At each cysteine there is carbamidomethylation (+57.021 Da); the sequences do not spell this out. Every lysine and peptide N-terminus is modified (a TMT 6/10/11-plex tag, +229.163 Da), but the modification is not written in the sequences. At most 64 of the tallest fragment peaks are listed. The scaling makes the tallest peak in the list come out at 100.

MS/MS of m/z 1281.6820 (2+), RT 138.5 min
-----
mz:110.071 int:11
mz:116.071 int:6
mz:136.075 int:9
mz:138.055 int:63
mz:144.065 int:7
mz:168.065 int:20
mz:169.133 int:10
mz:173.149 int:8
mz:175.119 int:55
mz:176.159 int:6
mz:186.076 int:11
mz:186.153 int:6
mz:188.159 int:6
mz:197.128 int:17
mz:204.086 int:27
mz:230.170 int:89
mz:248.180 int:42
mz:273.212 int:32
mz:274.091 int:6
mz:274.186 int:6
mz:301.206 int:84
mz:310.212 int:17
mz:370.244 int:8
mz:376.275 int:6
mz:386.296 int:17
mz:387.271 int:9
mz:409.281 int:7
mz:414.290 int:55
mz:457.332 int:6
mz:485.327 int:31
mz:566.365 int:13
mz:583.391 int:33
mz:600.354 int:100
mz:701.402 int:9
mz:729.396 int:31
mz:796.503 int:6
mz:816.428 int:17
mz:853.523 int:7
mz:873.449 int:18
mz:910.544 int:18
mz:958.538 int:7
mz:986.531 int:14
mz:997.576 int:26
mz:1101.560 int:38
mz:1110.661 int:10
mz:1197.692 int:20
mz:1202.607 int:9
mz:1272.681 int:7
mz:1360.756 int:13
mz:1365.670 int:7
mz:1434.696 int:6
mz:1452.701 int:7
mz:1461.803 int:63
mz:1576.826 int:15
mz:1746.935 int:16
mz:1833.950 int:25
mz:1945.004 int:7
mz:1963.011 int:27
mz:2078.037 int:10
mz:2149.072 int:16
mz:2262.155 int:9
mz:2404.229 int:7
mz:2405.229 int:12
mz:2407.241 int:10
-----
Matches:
#1 ALADESGLDTYSLSGGGGVPVLVR (99%)
PTMs: only the fixed ones
Elemental formula: C109[13C]4H185N28[15N]O38
Monoisotopic mass: 2561.3540 Da
Precursor error: -1.8 ppm
Matched intensity: 81%
Bond coverage: 20 of 23
Protein: Alpha-N-acetylglucosaminidase (Naglu, O88325)
Position in protein: 53-76
Protein's organism: Mus musculus
Measured neutral mass: 2561.349 Da
Matched peaks:
175.119  y1
274.186  y2
387.271  y3
583.391  y5
796.503  y8
853.523  y9
910.544  y10
997.576  y11
1110.661  y12
1197.692  y13
1360.756  y14
1461.803  y15
1576.826  y16
1746.935  y18
1833.950  y19
1963.011  y20
2078.037  y21
2149.072  y22
2262.155  y23
301.206  b1
414.290  b2
485.327  b3
600.354  b4
729.396  b5
816.428  b6
873.449  b7
986.531  b8
1101.560  b9
1202.607  b10
1365.670  b11
1452.701  b12
370.244  y3-NH3
566.365  y5-NH3
1945.004  y20-H2O
1434.696  b12-H2O
273.212  a1
386.296  a2
457.332  a3
701.402  a5
958.538  a8
1272.681  parent-H2O²⁺
169.133  internal-VP-CO
197.128  internal-VP
310.212  internal-PVL
409.281  internal-VPVL
136.075  Y immonium
230.170  whole tag

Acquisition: Species sampled: Mus musculus. Experimental condition: material: primary lung fibroblasts; tmt channels: control, hypoosmotic, hyperosmotic, low temperature, high temperature (duplicates) mixed in one run. Protein digestion was performed with trypsin. Fragmentation was carried out by HCD, with Q Exactive as the instrument.